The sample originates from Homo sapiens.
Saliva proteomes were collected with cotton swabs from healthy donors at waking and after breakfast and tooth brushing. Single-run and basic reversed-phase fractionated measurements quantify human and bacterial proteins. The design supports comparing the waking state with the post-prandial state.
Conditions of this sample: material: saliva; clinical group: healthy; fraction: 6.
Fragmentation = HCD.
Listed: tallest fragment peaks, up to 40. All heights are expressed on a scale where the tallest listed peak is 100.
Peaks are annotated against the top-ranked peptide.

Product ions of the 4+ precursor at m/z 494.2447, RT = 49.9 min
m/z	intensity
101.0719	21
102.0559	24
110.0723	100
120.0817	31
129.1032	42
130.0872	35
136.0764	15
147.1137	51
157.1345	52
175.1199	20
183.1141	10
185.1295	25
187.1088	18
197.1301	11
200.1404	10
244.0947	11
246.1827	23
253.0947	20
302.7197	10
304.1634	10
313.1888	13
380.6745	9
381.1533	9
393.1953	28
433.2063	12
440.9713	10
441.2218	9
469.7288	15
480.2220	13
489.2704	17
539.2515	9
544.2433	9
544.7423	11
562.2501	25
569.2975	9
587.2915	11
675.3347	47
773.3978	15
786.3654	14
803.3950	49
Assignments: 101.0719 -> Imm-Q; 102.0559 -> Imm-E; 110.0723 -> Imm-H; 120.0817 -> Imm-F; 129.1032 -> y1-H2O; 130.0872 -> y1-NH3; 147.1137 -> y1; 187.1088 -> a2; 244.0947 -> int(NE); 246.1827 -> y2; 253.0947 -> int(DH); 381.1533 -> int(DHQ); 480.2220 -> b4; 489.2704 -> y4; 544.7423 -> b9++; 569.2975 -> y9++; 587.2915 -> y14+++; 773.3978 -> y6; 803.3950 -> y13-NH3++
Assignment: VDHQVEEHNIFHNEVK (prob. 99%)
Mods: none | Monoisotopic mass: 1972.9391 Da | Intensity explained: 59% | Backbone bonds with an ion: 8 of 15 | Source protein: Periplakin (PPL, O60437) | Residues: 161-176 | Neutral mass: 1972.950 Da | Order not shown by the fragments: V1-D2, H3-Q4, V5-E7, H8-N9, F11-H12, N13-E14